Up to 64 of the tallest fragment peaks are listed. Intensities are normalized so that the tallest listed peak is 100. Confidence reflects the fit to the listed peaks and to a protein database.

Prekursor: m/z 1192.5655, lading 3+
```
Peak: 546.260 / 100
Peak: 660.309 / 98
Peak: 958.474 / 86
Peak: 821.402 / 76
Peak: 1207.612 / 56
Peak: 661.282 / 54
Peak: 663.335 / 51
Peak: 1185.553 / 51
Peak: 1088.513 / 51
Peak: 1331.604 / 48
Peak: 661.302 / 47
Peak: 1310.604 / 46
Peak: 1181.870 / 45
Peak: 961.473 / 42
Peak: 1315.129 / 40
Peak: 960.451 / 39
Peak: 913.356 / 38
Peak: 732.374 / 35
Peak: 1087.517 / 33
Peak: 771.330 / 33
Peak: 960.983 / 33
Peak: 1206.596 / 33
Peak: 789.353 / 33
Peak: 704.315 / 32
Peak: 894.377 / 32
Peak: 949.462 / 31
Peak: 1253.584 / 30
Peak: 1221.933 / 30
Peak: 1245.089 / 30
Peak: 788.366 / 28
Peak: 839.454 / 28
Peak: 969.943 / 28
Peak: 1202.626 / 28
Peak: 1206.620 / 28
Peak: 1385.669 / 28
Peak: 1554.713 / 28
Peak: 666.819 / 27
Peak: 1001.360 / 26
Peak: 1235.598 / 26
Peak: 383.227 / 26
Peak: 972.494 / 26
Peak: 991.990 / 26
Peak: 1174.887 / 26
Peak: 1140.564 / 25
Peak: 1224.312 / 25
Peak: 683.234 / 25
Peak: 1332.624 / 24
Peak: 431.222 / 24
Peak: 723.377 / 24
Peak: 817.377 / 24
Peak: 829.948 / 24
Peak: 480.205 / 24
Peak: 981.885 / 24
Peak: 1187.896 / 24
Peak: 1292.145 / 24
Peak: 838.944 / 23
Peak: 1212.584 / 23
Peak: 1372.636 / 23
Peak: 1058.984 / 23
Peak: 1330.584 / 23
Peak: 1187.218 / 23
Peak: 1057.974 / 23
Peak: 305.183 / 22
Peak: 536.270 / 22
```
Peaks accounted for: 546.260 is y5+, 660.309 is y6+ +N, 788.366 is y7+ +Q, 958.474 is y9+ +GL, 1087.517 is y10+ +E, 1330.584 is y12+ +NE, 1185.553 is y21++, 663.335 is b6+, 821.402 is b8+ +SA, 949.462 is b9+ +Q, 1206.596 is b12+ +GTV, 771.330 is y7-NH3+, 383.227 is b4-H2O+, 1332.624 is b14-H2O+
Best candidate: VVTTFDSAQGTVGSLLVDEYYNEEGLQNGEGQR
P(correct): 90%
Alternatives: nothing close
Molecular formula: C153H235N41O58 | Explained intensity: 31% | Bond coverage: 10 of 32 | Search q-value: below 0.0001 | Protein match: Protein 4.2 (Epb42, P49222) | Position in protein: 288-320 | Taxon: Mus musculus | Precursor neutral mass: 3574.675 Da

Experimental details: Sample origin: Mus musculus. Recorded for this sample: material: spleen macrophages; health: beta-thalassemia; genotype: Hbbth3/+ (heterozygous beta1/beta2 globin deletion). Digestion of the proteins employed trypsin. Data were collected on timsTOF Pro 2.